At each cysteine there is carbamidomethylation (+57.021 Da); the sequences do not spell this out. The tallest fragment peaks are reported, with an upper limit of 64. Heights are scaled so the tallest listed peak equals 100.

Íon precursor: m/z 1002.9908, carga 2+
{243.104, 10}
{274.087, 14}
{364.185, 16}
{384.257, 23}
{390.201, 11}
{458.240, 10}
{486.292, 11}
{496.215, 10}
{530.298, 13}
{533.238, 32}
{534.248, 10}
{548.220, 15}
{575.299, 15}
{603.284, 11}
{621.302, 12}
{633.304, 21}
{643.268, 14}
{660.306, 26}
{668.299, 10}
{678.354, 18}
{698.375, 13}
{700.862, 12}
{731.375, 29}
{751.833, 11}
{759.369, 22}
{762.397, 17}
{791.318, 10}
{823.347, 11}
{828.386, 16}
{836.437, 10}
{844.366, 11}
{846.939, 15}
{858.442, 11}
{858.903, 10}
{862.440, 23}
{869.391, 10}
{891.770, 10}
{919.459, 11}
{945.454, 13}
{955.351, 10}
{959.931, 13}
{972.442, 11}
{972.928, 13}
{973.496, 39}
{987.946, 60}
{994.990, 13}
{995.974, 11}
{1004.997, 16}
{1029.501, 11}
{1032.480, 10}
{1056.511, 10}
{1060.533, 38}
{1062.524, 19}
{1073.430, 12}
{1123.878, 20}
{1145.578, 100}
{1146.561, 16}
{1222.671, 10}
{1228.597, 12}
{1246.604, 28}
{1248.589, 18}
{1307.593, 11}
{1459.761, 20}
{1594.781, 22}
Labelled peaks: [(643.268, "b6-NH3"), (660.306, "b6"), (731.375, "a7"), (759.369, "b7"), (762.397, "y7"), (858.442, "y8-H2O"), (945.454, "b8"), (973.496, "y9"), (1032.480, "b9"), (1060.533, "y10"), (1228.597, "y11-H2O"), (1246.604, "y11"), (1594.781, "b15-CH4SO")]
Peptide: DNLGM(ox)LVWSPNQSLSEAK [good]
Precursor error: +2.4 ppm; Intensity explained: 25%; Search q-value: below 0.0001; Taxon: Mus musculus; Order not shown by the fragments: D1-L6, P10-N11, Q12-K18

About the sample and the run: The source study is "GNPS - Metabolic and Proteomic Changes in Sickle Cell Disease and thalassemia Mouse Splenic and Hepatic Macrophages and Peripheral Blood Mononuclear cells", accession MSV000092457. The biological source of the sample is Mus musculus. The peptides result from digestion with trypsin. Spectra from timsTOF Pro 2.